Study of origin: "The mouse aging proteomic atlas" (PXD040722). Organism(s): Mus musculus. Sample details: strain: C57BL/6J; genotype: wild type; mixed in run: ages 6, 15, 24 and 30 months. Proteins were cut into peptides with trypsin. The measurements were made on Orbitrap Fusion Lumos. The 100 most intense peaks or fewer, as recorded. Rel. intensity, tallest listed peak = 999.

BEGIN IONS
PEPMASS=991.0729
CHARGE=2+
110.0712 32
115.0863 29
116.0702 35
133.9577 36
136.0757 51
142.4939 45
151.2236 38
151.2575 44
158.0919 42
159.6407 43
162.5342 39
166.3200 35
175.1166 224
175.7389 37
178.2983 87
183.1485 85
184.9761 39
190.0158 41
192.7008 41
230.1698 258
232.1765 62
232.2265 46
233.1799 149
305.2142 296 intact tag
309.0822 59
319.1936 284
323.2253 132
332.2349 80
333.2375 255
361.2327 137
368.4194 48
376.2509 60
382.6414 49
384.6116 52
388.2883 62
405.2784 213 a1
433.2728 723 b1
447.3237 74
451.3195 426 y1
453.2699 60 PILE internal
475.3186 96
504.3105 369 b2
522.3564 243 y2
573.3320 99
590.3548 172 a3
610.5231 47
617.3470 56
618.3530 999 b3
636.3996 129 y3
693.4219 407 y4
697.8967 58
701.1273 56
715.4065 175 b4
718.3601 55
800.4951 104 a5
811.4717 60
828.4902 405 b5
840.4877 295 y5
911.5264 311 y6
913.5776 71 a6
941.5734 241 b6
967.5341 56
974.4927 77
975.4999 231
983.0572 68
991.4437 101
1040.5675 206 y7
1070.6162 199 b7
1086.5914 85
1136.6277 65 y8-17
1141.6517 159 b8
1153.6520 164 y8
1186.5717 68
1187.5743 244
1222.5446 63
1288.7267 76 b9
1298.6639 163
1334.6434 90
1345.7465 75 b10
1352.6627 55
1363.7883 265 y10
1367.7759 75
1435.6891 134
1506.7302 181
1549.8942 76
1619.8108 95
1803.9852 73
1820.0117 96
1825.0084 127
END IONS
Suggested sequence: [TMTpro]-QANPILEAFGNAK[TMTpro] [50%]; else [TMTpro]-QANPLLEAFGNAK[TMTpro] [50%]